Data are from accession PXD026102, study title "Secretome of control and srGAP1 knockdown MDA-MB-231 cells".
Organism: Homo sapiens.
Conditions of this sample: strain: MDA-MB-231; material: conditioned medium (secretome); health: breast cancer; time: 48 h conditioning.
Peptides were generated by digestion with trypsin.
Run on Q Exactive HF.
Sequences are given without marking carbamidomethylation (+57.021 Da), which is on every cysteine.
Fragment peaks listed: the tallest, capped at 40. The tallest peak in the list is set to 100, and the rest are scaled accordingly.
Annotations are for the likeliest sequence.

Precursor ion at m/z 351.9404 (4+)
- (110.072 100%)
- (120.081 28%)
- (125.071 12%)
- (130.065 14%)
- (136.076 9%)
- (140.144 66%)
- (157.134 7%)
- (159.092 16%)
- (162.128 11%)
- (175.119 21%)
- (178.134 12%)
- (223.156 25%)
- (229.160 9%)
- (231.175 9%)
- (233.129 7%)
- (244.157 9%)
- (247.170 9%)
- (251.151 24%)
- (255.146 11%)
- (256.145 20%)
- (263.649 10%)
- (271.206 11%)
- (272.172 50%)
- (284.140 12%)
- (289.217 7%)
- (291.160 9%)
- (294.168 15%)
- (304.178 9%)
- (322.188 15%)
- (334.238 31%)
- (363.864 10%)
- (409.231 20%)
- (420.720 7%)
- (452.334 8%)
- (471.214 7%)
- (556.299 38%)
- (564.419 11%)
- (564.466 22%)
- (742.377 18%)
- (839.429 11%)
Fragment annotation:
ion	m/z
imm H	110.072
imm F	120.081
imm W	159.092
y1	175.119
internal LH-CO	223.156
internal LH	251.151
y2-NH3	255.146
internal PW-CO	256.145
y2	272.172
internal PW	284.140
internal ALH	322.188
y8+++	363.864
y3	409.231
internal WFH	471.214
y4	556.299
y5	742.377
y6	839.429
First choice: MALHLPWFHPR - 0.99
Modifications: none; Molecular formula: C68H97N19O12S; Share of listed intensity explained: 57%; Bond coverage: 7 of 10; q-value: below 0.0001; Protein's organism: Homo sapiens; Order not fixed by the main ion series: M1-L3, H4-L5